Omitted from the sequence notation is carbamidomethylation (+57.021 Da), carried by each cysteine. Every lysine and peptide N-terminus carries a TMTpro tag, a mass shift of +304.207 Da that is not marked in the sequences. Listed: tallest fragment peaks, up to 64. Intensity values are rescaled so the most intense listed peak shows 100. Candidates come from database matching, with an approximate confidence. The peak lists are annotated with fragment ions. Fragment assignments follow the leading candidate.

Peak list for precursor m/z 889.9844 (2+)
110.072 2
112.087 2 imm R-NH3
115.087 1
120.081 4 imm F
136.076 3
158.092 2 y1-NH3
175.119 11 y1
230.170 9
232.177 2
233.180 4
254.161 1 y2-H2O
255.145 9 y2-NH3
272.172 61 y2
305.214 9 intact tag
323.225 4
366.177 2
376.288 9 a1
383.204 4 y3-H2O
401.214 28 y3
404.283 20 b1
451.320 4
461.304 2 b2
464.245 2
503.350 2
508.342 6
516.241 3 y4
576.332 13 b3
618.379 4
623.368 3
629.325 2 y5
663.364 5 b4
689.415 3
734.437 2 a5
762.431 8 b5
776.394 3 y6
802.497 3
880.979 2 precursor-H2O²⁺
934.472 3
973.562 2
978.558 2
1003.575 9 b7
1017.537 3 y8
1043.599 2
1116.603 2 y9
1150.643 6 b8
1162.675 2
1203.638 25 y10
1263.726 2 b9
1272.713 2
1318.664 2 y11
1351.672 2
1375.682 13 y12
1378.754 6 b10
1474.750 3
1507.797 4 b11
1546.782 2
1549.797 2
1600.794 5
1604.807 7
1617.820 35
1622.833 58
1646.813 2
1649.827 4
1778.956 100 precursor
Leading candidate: VGDSVQLFIDEPR, probability 99%
Mods: only the fixed ones
Elemental formula: C73[13C]7H128N18[15N]2O25
Precursor mass error: +0.4 ppm
Cleavages seen: 11 of 12
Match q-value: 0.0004
Protein: Alanine--tRNA ligase (AARS, A0A9F5IQQ0)
Measured neutral mass: 1777.954 Da

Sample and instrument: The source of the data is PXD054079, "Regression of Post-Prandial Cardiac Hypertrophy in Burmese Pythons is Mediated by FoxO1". Biological source: Python bivittatus. Experimental condition: material: heart ventricle tissue; mixed: pooled feeding timepoints (TMT multiplex). The proteins underwent trypsin digestion. The mass spectrometer used for acquisition was Q Exactive HF-X. The peak lists were processed by MaxQuant, which moves fragments of known charge to their 1+ m/z.